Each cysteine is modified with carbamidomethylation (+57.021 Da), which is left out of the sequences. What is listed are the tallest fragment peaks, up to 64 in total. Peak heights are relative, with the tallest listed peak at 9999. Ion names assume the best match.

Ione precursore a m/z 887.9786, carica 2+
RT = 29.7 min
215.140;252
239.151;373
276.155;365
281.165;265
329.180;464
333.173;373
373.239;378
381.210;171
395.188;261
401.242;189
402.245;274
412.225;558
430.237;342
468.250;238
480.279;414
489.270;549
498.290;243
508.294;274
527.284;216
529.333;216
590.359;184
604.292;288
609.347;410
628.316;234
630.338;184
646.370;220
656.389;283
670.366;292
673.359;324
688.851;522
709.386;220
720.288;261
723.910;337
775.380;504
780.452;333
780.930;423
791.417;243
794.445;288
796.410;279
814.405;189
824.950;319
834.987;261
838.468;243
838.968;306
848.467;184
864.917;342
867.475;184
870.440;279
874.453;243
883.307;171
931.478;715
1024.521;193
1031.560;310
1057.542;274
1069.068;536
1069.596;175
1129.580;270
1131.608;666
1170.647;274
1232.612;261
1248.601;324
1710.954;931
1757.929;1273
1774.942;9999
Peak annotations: 329.180 is b3+, 412.225 is b4-H2O+, 430.237 is b4+, 673.359 is y12++, 775.380 is y6+, 867.475 is y8-CH4SO+, 874.453 is y7+, 931.478 is y8+, 1129.580 is b11-H2O+, 1131.608 is y10+, 1774.942 is precursor+
Proposed sequence: SQLTLTTVGVM[Oxidation]NPNKR
Confidence: low
Not ruled out: SQLTITTVGVM[Oxidation]NPNKR, very low
These differ only by I and L, which have the same mass.
Neutral mass: 1773.943 Da

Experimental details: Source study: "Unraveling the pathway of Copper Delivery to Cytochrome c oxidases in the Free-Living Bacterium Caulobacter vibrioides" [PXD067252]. Taxonomy: Caulobacter vibrioides NA1000. Sample details: strain: NA1000; material: whole cells. Protein cleavage by trypsin. The mass spectrometer was timsTOF Pro.